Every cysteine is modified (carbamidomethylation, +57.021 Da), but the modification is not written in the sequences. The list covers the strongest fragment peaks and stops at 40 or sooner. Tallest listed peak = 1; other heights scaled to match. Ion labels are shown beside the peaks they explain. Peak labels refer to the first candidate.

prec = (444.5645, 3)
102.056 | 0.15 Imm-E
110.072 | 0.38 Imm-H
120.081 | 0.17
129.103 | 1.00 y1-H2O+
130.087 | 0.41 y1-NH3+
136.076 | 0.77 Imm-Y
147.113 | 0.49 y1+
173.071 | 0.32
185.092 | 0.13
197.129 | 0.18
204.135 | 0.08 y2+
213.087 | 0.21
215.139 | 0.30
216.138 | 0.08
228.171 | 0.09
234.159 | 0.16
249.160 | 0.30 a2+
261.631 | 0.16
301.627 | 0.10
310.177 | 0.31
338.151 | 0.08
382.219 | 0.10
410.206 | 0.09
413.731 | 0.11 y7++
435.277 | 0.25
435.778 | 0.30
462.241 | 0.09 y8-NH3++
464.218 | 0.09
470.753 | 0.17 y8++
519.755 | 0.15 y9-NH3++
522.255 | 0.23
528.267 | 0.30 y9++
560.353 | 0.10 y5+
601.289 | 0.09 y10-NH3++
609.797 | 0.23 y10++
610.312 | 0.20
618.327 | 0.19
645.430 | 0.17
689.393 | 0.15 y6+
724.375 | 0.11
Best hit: LYN[+0.9840]NHEIRSGK (confidence 95%)
Chemical formula: C57H90N18O19
Precursor error: +6.5 ppm
Explained intensity: 55%
Backbone bonds with an ion: 8 of 10

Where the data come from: Taxon: Homo sapiens. Sample details: method: Q Exactive, LC-MS/MS. Proteins were proteolysed with trypsin. MS2 fragmentation method: HCD.